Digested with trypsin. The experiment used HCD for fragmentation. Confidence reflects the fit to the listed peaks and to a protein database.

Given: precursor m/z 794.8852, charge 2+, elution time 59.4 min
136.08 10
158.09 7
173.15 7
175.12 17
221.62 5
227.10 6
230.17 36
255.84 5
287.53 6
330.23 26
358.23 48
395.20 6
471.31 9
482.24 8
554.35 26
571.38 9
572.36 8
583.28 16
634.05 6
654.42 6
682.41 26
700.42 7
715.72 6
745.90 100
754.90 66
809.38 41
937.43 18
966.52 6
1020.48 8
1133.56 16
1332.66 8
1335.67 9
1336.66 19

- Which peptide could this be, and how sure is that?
  [TMT6plex]-QLT[Phospho]QPETSYGR, near certain, 99%

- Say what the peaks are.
  136.08 (Y immonium), 158.09 (y1-NH3), 175.12 (y1), 227.10 (int PE), 230.17 (tag ion), 330.23 (a1), 358.23 (b1), 395.20 (y3), 471.31 (b2), 482.24 (y4), 554.35 (b3-H3PO4), 583.28 (y5), 682.41 (b4-H3PO4), 745.90 (precursor-H3PO4(2+)), 809.38 (y7), 937.43 (y8), 1020.48 (y9-H3PO4), 1133.56 (y10-H3PO4)